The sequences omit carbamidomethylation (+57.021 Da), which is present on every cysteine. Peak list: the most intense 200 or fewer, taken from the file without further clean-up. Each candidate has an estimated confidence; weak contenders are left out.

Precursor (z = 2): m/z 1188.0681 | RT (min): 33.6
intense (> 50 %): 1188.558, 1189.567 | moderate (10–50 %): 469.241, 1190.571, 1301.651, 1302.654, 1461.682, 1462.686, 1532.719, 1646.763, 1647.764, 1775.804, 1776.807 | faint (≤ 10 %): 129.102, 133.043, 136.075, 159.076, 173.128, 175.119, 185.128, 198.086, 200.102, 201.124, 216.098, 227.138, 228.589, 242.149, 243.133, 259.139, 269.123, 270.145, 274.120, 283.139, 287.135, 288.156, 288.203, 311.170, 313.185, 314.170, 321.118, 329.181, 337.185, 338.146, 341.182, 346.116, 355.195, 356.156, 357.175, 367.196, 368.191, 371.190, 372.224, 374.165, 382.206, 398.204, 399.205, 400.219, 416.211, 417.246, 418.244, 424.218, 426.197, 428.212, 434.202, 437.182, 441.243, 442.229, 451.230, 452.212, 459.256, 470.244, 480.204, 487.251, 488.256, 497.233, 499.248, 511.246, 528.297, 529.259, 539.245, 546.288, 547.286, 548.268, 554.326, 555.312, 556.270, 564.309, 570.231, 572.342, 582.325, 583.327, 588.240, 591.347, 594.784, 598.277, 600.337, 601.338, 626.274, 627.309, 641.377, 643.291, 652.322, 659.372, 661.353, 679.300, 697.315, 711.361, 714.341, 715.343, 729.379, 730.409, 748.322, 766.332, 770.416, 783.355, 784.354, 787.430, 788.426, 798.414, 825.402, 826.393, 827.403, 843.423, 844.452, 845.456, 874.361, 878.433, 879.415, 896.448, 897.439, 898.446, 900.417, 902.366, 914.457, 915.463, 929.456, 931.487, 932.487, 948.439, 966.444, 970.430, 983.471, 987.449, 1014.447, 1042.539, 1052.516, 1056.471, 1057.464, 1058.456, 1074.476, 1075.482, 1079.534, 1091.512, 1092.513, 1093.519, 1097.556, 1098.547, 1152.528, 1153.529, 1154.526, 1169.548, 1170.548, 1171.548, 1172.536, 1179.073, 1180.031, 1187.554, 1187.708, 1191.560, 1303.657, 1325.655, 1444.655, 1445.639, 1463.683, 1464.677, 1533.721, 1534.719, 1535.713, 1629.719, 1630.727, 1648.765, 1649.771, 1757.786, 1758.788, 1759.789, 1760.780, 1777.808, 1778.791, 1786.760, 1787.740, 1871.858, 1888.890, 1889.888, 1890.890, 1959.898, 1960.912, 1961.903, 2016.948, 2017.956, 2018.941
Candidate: SLSAGAIENACLPCSGGALEELR
Conf.: high
Modified residues: only the fixed ones | Molecular formula: C97H163N29O36S2 | Calculated monoisotopic mass: 2374.1257 Da | Bonds covered: 21 of 22 | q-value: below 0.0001 | From protein: Centrosomal protein of 152 kDa (CEP152, O94986) | Location: 1245-1267 | Organism: Homo sapiens | Precursor neutral mass: 2374.122 Da
Labelled peaks:
- imm. C(cam), 133.043
- int SA, 159.076
- a2, 173.128
- y1, 175.119
- int AI, 185.128
- int SAG-H2O, 198.086
- int AGA, 200.102
- b2, 201.124
- int SAG, 216.098
- int GAI, 242.149
- int IE, 243.133
- b3-H2O, 270.145
- int CL, 274.120
- int SAGA, 287.135
- b3, 288.156
- y2, 288.203
- int AGAI, 313.185
- int AIE, 314.170
- int LSAG, 329.181
- b4-H2O, 341.182
- int NAC, 346.116
- int IEN, 357.175
- int GAIE, 371.190
- b5-H2O, 398.204
- b5-H2O isotope, 399.205
- y3-NH3, 400.219
- b5, 416.211
- y3, 417.246
- int AIEN, 428.212
- a6, 459.256
- b6-H2O, 469.241
- b6-H2O isotope, 470.244
- b6, 487.251
- b6 isotope, 488.256
- y4-NH3, 529.259
- y4, 546.288
- y4 isotope, 547.286
- a7, 572.342
- b7-H2O, 582.325
- b7-H2O isotope, 583.327
- y11++, 594.784
- b7, 600.337
- b7 isotope, 601.338
- y5, 659.372
- b8-H2O, 711.361
- b8, 729.379
- y6, 730.409
- y7, 787.430
- b9-H2O, 825.402
- b9-NH3, 826.393
- b9-NH3 isotope, 827.403
- b9, 843.423
- y8, 844.452
- y8 isotope, 845.456
- b10-H2O, 896.448
- b10-NH3, 897.439
- b10-NH3 isotope, 898.446
- b10, 914.457
- b10 isotope, 915.463
- y9, 931.487
- y9 isotope, 932.487
- b11-H2O, 1056.471
- b11-NH3, 1057.464
- y10, 1091.512
- y10 isotope, 1092.513
- y10 2nd isotope, 1093.519
- b12-NH3, 1170.548
- y11-NH3, 1171.548
- prec-H2O++, 1179.073
- y12, 1301.651
- y12 isotope, 1302.654
- y12 2nd isotope, 1303.657
- b14, 1444.655
- y13, 1461.682
- y13 isotope, 1462.686
- y13 2nd isotope, 1463.683
- y13 3rd isotope, 1464.677
- y14, 1532.719
- y14 isotope, 1533.721
- y14 2nd isotope, 1534.719
- y14 3rd isotope, 1535.713
- y15, 1646.763
- y15 isotope, 1647.764
- y15 2nd isotope, 1648.765
- y15 3rd isotope, 1649.771
- y16-H2O, 1757.786
- y16-NH3, 1758.788
- y16-NH3 isotope, 1759.789
- y16-NH3 2nd isotope, 1760.780
- y16, 1775.804
- y16 isotope, 1776.807
- y16 2nd isotope, 1777.808
- y17-NH3, 1871.858
- y17, 1888.890
- y17 isotope, 1889.888
- y17 2nd isotope, 1890.890
- y19, 2016.948
- y19 isotope, 2017.956

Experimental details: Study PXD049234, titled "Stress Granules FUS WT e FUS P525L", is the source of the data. The sample was sourced from Homo sapiens. Recorded for this sample: material: stress granule immunoprecipitate; genotype: FUS P525L; treatment: anti-GFP pull-down (GFP-G3BP1); stress: sodium arsenite 0.5 mM. Enzymatic digestion was performed using trypsin. Note that the data were acquired on Orbitrap Exploris 480 with HCD fragmentation.